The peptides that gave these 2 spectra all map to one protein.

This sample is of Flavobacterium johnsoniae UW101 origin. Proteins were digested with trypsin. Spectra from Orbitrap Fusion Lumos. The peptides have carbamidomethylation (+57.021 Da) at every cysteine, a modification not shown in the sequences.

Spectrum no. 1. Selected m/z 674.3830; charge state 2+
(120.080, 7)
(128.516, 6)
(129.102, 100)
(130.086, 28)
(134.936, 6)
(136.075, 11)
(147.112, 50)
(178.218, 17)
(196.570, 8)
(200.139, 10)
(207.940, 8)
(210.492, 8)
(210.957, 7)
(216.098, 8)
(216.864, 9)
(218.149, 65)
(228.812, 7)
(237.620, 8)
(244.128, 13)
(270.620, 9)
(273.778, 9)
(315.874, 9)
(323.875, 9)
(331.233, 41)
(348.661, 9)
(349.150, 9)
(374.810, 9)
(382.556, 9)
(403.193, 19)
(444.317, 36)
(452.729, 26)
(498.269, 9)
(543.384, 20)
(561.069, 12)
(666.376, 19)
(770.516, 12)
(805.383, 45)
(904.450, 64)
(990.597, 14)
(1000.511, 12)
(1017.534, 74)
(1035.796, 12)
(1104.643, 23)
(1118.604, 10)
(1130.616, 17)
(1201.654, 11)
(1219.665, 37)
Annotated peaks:
147.112 → y1 +K
218.149 → y2 +A
331.233 → y3 +L
444.317 → y4 +L
543.384 → y5 +V
770.516 → y7 +QV
990.597 → y9 +GY
1104.643 → y10 +N
1219.665 → y11 +D
244.128 → b2 +KD
805.383 → b7
403.193 → b7^2
904.450 → b8 +V
452.729 → b8^2
1017.534 → b9 +L
1130.616 → b10 +L
1201.654 → b11 +A
129.102 → y1-H2O
130.086 → y1-NH3
200.139 → y2-H2O
1000.511 → b9-NH3
349.150 → GYQ internal
136.075 → imm. Y
Sequences that fit: {"KDNGYQVVLLAK": "confident"}

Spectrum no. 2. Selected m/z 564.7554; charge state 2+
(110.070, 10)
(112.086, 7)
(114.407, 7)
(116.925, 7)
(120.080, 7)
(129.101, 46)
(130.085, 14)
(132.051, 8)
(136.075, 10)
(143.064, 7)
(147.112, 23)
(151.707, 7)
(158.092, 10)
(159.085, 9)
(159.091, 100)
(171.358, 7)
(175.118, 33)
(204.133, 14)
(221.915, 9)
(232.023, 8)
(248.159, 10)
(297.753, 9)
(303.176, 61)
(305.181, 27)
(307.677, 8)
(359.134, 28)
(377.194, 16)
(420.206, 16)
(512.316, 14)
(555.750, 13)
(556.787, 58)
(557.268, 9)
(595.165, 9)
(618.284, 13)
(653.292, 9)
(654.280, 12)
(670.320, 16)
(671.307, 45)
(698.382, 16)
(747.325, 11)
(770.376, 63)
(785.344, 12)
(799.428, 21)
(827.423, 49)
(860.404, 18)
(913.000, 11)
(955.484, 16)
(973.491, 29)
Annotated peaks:
147.112 → y1 +K
204.133 → y2 +G
305.181 → y3 +T
420.206 → y4 +D
557.268 → y5 +H
671.307 → y6 +N
770.376 → y7 +V
359.134 → b3 +DGW
129.101 → y1-H2O
130.085 → y1-NH3
653.292 → y6-H2O
654.280 → y6-NH3
555.750 → precursor-H2O^2
110.070 → imm. H
159.091 → imm. W
Sequences that fit: {"DGWVNHDTGK": "confident"}
Likely interfering peptide: RLLEGEEQR (2+, m/z 565.30): y1 175.118, y2 303.176, b4 512.316, y5 618.284, b6 698.382, y6 747.325, b7 827.423, y7 860.404, b8 955.484, y8 973.491

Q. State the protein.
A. DNA polymerase III subunit alpha (Fjoh_1310, A5FKC9).